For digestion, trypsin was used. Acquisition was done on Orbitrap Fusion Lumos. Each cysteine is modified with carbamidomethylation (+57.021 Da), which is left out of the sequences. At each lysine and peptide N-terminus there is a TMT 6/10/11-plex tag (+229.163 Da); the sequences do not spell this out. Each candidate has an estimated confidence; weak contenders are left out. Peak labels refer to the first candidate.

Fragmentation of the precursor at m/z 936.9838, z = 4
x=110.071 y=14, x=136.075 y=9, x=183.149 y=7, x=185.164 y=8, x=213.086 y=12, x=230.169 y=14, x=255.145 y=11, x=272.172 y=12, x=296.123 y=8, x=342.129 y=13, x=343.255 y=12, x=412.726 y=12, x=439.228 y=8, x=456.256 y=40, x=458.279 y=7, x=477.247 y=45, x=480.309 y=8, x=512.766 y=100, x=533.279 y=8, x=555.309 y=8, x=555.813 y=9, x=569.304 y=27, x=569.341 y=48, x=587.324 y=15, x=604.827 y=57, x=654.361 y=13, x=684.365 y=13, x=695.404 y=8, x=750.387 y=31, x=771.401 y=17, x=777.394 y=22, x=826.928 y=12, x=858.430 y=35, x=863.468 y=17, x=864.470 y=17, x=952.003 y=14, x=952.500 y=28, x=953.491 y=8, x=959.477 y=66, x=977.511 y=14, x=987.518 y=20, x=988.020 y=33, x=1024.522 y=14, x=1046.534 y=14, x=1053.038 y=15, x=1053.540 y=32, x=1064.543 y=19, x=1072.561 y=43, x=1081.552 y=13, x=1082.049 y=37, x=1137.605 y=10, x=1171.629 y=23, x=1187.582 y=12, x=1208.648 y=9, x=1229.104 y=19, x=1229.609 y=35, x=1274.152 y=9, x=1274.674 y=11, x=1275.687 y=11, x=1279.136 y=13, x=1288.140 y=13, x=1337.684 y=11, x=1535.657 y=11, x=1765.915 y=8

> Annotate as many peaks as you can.
272.17	y(2)+ +PR
456.26	y(4)+ +PS
569.34	y(5)+ +L
684.37	y(6)+ +D
771.40	y(7)+ +S
858.43	y(8)+ +S
959.48	y(9)+ +T
1072.56	y(10)+ +I
1171.63	y(11)+ +V
343.26	b(1)+ +I
480.31	b(2)+ +H
695.40	b(4)+ +SQ
412.73	b(5)++ +E
953.49	b(6)+ +E
477.25	b(6)++
1024.52	b(7)+ +A
512.77	b(7)++
1137.61	b(8)+ +L
569.30	b(8)++
1208.65	b(9)+ +A
604.83	b(9)++
654.36	b(10)++ +V
777.39	b(12)++ +MD
826.93	b(13)++ +V
952.00	b(15)++ +LH
987.52	b(16)++ +A
1053.04	b(17)++ +M
1081.55	b(18)++ +G
1187.58	b(20)++ +PD
255.15	y(2)-NH3+
439.23	y(4)-NH3+
1229.10	b(21)-H2O++
1229.61	b(21)-NH3++
1279.14	b(22)-NH3++
213.09	internal-PD
110.07	imm. H
230.17	intact tag
952.50	b(15)++ M+1
988.02	b(16)++ M+1
1053.54	b(17)++ M+1

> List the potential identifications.
IHSQEEALAVMDVLHAMGPDTVVITSSDLPSPR (very strong)